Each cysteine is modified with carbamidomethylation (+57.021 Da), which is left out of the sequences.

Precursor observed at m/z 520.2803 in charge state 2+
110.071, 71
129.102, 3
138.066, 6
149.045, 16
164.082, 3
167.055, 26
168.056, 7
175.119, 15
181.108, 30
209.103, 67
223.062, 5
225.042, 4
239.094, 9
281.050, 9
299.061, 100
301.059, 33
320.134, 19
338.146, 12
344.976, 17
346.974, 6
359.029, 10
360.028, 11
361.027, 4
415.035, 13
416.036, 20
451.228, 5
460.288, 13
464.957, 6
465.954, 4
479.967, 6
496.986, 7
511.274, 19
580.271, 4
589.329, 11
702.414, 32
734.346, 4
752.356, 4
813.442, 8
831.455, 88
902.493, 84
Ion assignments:
- y1, 175.119
- y4, 460.288
- y5, 589.329
- y6, 702.414
- y7, 831.455
- y8, 902.493
- b2, 209.103
- b3, 338.146
- b4, 451.228
- b5, 580.271
- b7, 752.356
- y7-18, 813.442
- b3-18, 320.134
- b7-18, 734.346
- a2, 181.108
- parent-18^2, 511.274
- immonium H, 110.071
Putative peptide: HAELETALR, probability 99%
Modifications: none
Elemental formula: C44H74N14O15
Calculated monoisotopic mass: 1038.5458 Da
Mass error: +0.2 ppm
Measured neutral mass: 1038.546 Da

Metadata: Sample origin: Homo sapiens. Which fragmentation method? HCD.